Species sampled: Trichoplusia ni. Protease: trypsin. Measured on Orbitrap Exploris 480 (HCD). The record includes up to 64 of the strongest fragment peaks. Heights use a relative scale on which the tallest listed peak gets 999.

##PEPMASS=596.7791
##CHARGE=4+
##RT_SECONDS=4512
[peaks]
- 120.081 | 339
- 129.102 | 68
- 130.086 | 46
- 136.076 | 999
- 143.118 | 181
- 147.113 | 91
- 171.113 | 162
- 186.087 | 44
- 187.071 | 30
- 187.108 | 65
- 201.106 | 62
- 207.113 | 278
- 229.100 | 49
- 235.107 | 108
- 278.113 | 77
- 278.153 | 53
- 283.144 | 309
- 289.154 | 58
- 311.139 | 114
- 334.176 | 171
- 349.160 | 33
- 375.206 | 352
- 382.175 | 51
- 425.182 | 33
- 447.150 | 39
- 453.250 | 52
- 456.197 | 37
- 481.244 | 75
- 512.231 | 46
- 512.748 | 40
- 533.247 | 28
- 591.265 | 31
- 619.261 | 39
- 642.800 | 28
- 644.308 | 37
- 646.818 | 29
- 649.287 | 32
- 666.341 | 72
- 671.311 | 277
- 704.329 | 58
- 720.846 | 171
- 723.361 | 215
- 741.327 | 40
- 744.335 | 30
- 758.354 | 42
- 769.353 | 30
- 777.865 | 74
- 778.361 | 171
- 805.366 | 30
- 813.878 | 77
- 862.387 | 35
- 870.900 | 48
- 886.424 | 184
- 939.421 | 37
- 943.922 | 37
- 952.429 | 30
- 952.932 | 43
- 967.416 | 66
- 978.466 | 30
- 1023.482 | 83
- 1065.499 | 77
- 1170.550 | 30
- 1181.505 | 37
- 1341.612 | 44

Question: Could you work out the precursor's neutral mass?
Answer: The m/z less the proton mass (1.00728), all multiplied by 4, is 2383.087 Da.

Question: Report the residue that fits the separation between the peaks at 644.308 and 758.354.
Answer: The separation is 114.046, consistent with asparagine (N) at residue mass 114.043.

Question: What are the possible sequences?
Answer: VAYFYNADVGNFHYGPGHPMK, probability 99%

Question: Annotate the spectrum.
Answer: y1 = 147.113, y2 = 278.153, y3 = 375.206, y6 = 666.341, y7 = 723.361, y8 = 886.424, y9 = 1023.482, y10 = 1170.550, y11(2+) = 642.800, y12 = 1341.612, y12(2+) = 671.311, y13(2+) = 720.846, y14(2+) = 778.361, y15(2+) = 813.878, y16(2+) = 870.900, y17(2+) = 952.429, b2 = 171.113, b3 = 334.176, b4 = 481.244, b5 = 644.308, b6 = 758.354, y1-H2O = 129.102, y1-NH3 = 130.086, y14-H2O(2+) = 769.353, y15-NH3(2+) = 805.366, y16-NH3(2+) = 862.387, y17-NH3(2+) = 943.922, b6-NH3 = 741.327, a2 = 143.118, a4 = 453.250, internal-NA = 186.087, internal-AD = 187.071, internal-PM-CO = 201.106, internal-AY-CO = 207.113, internal-PM = 229.100, internal-AY = 235.107, internal-YN = 278.113, internal-YF-CO = 283.144, internal-YF = 311.139, internal-GPGH = 349.160, internal-AYF = 382.175, internal-FYN = 425.182, internal-GNFH = 456.197, imm F = 120.081, imm Y = 136.076, y17(2+) isotope = 952.932